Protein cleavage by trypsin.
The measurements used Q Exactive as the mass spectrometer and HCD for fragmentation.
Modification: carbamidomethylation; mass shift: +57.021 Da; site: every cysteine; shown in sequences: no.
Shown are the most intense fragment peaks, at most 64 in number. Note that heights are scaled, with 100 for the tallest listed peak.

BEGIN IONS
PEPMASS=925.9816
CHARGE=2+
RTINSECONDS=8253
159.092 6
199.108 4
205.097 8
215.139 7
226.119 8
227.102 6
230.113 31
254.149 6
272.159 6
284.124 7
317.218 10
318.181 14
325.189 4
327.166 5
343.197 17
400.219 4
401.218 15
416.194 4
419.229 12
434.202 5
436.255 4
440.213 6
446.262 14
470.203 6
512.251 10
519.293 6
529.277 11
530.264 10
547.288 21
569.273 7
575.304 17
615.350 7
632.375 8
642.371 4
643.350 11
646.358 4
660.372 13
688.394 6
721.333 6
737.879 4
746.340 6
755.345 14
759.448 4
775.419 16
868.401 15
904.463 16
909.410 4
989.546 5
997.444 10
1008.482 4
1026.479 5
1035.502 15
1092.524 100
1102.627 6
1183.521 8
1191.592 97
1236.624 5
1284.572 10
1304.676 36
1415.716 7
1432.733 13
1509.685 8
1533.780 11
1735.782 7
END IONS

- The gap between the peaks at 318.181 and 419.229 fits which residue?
  Here the gap is 101.048, a match for threonine (T) with its residue mass of 101.048.

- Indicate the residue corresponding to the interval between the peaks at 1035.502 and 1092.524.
  Gap: 57.022 | Match: glycine (G) | Residue mass: 57.021

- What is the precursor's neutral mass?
  Subtract 1.00728 from the m/z and multiply the result by 2: 1849.949 Da.

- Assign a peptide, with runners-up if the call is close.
  FGITQIVGMESIEEGIK
Est. probability: 0.99
Next best: nothing close

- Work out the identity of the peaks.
  317.218 is y3; 446.262 is y4; 575.304 is y5; 688.394 is y6; 775.419 is y7; 904.463 is y8; 1035.502 is y9; 1092.524 is y10; 1191.592 is y11; 1304.676 is y12; 1432.733 is y13; 1533.780 is y14; 205.097 is b2; 318.181 is b3; 419.229 is b4; 547.288 is b5; 660.372 is b6; 1415.716 is y13-NH3; 401.218 is b4-H2O; 529.277 is b5-H2O; 530.264 is b5-NH3; 643.350 is b6-NH3; 519.293 is a5; 632.375 is a6; 215.139 is IT internal; 230.113 is TQ internal; 254.149 is GIT-H2O internal; 272.159 is GIT internal; 325.189 is ITQ-H2O internal; 343.197 is ITQ internal; 400.219 is GITQ internal

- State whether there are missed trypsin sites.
  Zero missed sites.

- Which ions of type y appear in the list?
  y3, y4, y5, y6, y7, y8, y9, y10, y11, y12, y13 and y14.

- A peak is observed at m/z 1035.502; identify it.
  The signal at m/z 1035.502 is annotated y9: the last 9 residues (MESIEEGIK), charge 1+.

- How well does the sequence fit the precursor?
  Since the calculated m/z is 925.9821, the error works out to -0.5 ppm.